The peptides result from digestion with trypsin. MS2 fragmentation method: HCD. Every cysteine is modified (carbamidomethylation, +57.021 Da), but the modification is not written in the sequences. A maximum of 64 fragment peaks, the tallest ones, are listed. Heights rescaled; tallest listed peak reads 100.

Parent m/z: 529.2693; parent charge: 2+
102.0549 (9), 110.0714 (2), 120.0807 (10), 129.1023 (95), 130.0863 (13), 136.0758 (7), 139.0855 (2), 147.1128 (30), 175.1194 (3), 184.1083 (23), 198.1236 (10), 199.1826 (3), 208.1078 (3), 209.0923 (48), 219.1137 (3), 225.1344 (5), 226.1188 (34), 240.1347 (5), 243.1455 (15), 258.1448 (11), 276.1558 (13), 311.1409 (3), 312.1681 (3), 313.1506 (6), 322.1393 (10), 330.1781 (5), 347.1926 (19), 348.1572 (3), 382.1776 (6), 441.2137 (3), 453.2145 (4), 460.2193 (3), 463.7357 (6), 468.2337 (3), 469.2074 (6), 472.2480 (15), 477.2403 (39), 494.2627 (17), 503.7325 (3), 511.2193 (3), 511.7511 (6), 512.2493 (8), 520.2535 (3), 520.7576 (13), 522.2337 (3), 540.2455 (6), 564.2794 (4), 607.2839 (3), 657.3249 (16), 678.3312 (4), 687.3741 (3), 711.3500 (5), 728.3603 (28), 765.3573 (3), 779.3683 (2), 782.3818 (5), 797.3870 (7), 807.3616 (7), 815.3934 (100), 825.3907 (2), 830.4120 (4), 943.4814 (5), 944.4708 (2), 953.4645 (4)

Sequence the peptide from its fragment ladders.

Charge 2+ and m/z 529.2693 put the neutral mass of the precursor at 1056.524 Da.

y ions in order from the C-terminus, measured from water plus a proton (19.018):
y1 147.1128: +128.0950 = K
y2 276.1558: +129.0430 = E
y3 347.1926: +71.0368 = A
y4 494.2627: +147.0701 = F
y5 657.3249: +163.0622 = Y
y6 728.3603: +71.0354 = A
y7 815.3934: +87.0331 = S
y8 943.4814: +128.0880 = K
Difference between MH+ and the last y ion: 114.05 = N

b ladder (N-terminus first), start = proton (1.007):
b2 243.1455: +242.1382 = maybe E + L/I, or K + N; order not shown
b3 330.1781: +87.0326 = S
b5 564.2794: +234.1013 = maybe A + Y, or F + S, or H + P; order not shown
b6 711.3500: +147.0706 = F
b7 782.3818: +71.0318 = A
End of the b ladder to MH+ - H2O: 257.14 = maybe E + K, or R + T; order not shown

Assigned peptide NKSAYFAEK, theoretical mass 1056.524 Da.

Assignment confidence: high
Ion assignments: y(7) 815.3934 | y(1)-H2O 129.1023 | y(4)-NH3 477.2403 | b(2)-NH3 226.1188 | y(1) 147.1128 | y(6) 728.3603 | y(3) 347.1926 | y(4) 494.2627 | y(5) 657.3249 | y(8)^2 472.2480 | b(2) 243.1455 | y(1)-NH3 130.0863 | y(2) 276.1558 | precursor-NH3^2 520.7576 | y(2)-H2O 258.1448 | F immonium 120.0807 | SAY internal 322.1393 | E immonium 102.0549 | y(7)-H2O 797.3870 | Y immonium 136.0758 | y(8)-NH3^2 463.7357 | SAYF internal 469.2074 | b(3)-NH3 313.1506 | AYF internal 382.1776 | b(7) 782.3818 | b(6) 711.3500 | y(8) 943.4814 | b(2)-H2O 225.1344 | b(3) 330.1781 | b(5) 564.2794 | AYFA internal 453.2145 | FAE internal 348.1572 | b(3)-H2O 312.1681 | b(7)-NH3 765.3573 | YF internal 311.1409 | FA internal 219.1137 | YFAE internal 511.2193